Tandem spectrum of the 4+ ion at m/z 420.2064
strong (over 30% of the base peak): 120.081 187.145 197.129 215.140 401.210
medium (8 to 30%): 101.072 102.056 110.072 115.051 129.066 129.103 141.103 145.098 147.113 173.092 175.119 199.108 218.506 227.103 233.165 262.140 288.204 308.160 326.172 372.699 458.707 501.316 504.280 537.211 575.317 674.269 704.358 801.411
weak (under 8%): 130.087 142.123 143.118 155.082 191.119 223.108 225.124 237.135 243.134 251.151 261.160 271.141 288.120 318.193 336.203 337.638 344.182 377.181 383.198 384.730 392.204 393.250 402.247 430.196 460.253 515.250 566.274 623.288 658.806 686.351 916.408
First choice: FLTADTIK[GG]HC[Carbamidomethyl]SDR 0.99
Chemical formula: C70H112N22O24S | Precursor mass error: +1.5 ppm | Matched intensity: 31% | Protein: Arf-GAP with Rho-GAP domain, ANK repeat and PH domain-containing protein 2 (ARAP2, Q8WZ64) | Residues: 1418-1430
Interpreted peaks: 175.119 (y1), 377.181 (y3), 537.211 (y4), 674.269 (y5), 337.638 (y5++), 916.408 (y6), 458.707 (y6++), 515.250 (y7++), 623.288 (y9++), 658.806 (y10++), 261.160 (b2), 233.165 (a2), 288.120 (int(TAD)), 110.072 (immonium H), 120.081 (immonium F)

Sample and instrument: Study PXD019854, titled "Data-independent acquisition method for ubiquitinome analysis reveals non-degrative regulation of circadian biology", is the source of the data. Biological source: Homo sapiens. Proteins were digested with trypsin. Run on Q Exactive, fragmented with HCD.